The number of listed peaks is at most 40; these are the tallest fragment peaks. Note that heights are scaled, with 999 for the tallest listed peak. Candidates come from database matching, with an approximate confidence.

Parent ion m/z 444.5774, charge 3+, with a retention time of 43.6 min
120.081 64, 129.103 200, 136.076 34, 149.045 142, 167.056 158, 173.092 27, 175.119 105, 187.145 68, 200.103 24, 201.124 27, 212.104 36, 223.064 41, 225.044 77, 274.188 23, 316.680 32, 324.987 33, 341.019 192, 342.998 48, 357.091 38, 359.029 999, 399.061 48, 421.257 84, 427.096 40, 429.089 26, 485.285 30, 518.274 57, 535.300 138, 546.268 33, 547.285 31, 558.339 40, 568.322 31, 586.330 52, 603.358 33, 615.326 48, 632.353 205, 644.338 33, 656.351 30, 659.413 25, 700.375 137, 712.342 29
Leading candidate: TLRNTNPNFVR
Match probability: 99%
PTMs: none
Chemical formula: C57H94N20O17
Mass error: -0.2 ppm
Explained intensity: 32%
Bonds covered: 7 of 10
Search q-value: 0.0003
Precursor neutral mass: 1330.710 Da
Residues whose order the peaks leave open: T1-N4
Peak identities: 120.081 = immonium F | 175.119 = y(1)+ | 187.145 = a(2)+ | 274.188 = y(2)+ | 316.680 = y(5)++ | 421.257 = y(3)+ | 485.285 = b(4)+ | 518.274 = y(4)-NH3+ | 535.300 = y(4)+ | 558.339 = a(5)+ | 568.322 = b(5)-H2O+ | 586.330 = b(5)+ | 615.326 = y(5)-NH3+ | 632.353 = y(5)+ | 700.375 = b(6)+

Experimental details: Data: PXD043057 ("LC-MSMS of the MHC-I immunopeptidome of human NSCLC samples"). Derived from Homo sapiens. Proteogenomic study of the MHC class I immunopeptidome of primary non-small cell lung cancer tumors, using sample-specific RNA-seq databases to identify MHC I-associated peptides and classify them as mutated or unmutated tumor antigens. All runs are tumor samples from individual patients, some injected twice, with no treatment or control groups. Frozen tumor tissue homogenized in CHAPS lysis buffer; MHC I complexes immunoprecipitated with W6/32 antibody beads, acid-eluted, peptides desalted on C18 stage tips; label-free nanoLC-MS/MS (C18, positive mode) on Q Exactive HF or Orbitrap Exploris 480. Recorded for this sample: material: lung tumor tissue; clinical group: non-small cell lung carcinoma; extract: MHC class I immunoprecipitation (W6/32), eluted peptides. Peptides analyzed as is, no protease digest.